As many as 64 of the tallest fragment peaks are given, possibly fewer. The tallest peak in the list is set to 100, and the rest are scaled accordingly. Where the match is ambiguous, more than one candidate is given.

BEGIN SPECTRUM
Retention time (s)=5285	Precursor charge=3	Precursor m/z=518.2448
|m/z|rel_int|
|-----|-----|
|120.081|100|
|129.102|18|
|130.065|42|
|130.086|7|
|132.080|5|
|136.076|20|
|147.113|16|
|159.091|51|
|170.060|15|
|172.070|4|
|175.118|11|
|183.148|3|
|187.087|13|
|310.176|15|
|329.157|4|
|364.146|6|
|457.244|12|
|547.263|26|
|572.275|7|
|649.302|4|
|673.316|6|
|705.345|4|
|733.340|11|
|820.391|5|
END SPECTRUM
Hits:
1) GDRFAWFTDFYK (very high)
Elemental formula: C76H97N17O19 | Calculated monoisotopic mass: 1551.7147 Da | Error: -1.3 ppm | Explained intensity: 75% | Bonds covered: 8 of 11 | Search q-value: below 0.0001 | Order not shown by the fragments: G1-R3, F4-A5
Peaks accounted for: 147.113 y1, 310.176 y2, 457.244 y3, 572.275 y4, 673.316 y5, 820.391 y6, 329.157 b3, 547.263 b5, 733.340 b6, 129.102 y1-H2O, 130.086 y1-NH3, 705.345 a6, 120.081 Imm-F, 136.076 Imm-Y, 159.091 Imm-W

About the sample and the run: Origin (species): Microbacterium sp. The enzyme used for digestion was trypsin. The experiment used Q Exactive HF as its mass spectrometer.